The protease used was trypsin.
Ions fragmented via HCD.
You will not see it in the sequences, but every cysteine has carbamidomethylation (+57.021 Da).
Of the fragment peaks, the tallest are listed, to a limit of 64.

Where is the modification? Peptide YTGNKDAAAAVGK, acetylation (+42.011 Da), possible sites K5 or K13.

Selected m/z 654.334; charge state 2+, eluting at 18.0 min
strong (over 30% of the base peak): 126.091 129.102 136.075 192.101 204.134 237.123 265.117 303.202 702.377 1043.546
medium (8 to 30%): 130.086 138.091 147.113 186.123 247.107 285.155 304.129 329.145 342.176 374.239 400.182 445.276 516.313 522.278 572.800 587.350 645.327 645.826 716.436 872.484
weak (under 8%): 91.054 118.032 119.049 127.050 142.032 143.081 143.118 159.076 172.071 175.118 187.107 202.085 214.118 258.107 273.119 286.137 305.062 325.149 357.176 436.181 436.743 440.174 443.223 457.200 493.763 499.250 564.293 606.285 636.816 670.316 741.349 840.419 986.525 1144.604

Assigned site K5: YTGNK[Acetyl]DAAAAVGK. Ion evidence (y2 at 204.134, y3 at 303.202 and y8 at 702.377) fits K5, not K13.

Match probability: 90%
Peak labels: immonium K(ac)-NH3 126.091, y1-H2O 129.102, y1-NH3 130.086, immonium Y 136.075, int AA 143.081, immonium K(ac) 143.118, y1 147.113, int TG 159.076, int GN 172.071, y2-H2O 186.123, y2-NH3 187.107, y2 204.134, int AAA 214.118, a2 237.123, b2-H2O 247.107, int DAA 258.107, b2 265.117, int TGN 273.119, int NK[Acetyl] 285.155, int K[Acetyl]D 286.137, y3 303.202, b3-H2O 304.129, int DAAA 329.145, int GNK[Acetyl] 342.176, int K[Acetyl]DA 357.176, y4 374.239, int NK[Acetyl]D 400.182, b4 436.181, y9^2 436.743, int TGNK[Acetyl] 443.223, y5 445.276, int GNK[Acetyl]D 457.200, y10^2 493.763, y6 516.313, y11^2 522.278, y12-NH3^2 564.293, y12^2 572.800, y7 587.350, b5 606.285, precursor-H2O^2 645.327, precursor-H2O^2 isotope 645.826, y8 702.377, y9 872.484, y10 986.525, y11 1043.546, y12 1144.604